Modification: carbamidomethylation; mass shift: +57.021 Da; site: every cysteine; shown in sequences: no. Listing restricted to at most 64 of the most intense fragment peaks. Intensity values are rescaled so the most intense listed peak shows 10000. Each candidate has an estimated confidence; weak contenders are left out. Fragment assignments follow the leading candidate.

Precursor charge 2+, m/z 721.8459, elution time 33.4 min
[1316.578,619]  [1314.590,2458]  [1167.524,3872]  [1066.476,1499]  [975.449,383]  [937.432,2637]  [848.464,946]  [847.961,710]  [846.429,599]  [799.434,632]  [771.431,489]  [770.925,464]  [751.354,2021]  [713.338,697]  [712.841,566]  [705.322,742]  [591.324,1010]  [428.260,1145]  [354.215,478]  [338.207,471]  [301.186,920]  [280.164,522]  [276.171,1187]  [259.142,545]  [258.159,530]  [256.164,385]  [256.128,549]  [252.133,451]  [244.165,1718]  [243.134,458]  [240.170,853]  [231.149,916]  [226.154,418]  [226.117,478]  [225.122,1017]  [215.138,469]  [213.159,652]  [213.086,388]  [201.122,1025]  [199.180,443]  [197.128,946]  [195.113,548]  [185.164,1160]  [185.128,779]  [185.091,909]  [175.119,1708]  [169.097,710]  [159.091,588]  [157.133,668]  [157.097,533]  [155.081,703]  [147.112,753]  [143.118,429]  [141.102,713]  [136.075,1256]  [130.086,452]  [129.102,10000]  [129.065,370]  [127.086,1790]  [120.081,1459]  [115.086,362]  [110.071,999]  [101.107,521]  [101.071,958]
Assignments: 101.107 a1 | 120.081 imm(F) | 136.075 imm(Y) | 159.091 imm(W) | 175.119 y1 | 258.159 b2-H2O | 259.142 b2-NH3 | 276.171 b2 | 354.215 y3-NH3 | 428.260 y4 | 591.324 y5 | 712.841 p-H2O++ | 713.338 p-NH3++ | 751.354 y6 | 937.432 y7 | 1066.476 y8 | 1167.524 y9 | 1314.590 y10
Proposed peptide: KFTEWCYGPVR
How sure: 99%
PTMs: only the fixed ones; Matched intensity: 37%; Protein: Transient receptor potential cation channel subfamily V member 2 (TRPV2, Q9Y5S1); Measured neutral mass: 1441.677 Da

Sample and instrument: Material from Homo sapiens was analysed. Conditions of this sample: run type: fraction series; strain: MHCC97H; material: cells; health: hepatocellular carcinoma; method: Q Exactive, data-dependent LC-MS/MS. Fragmentation technique: HCD.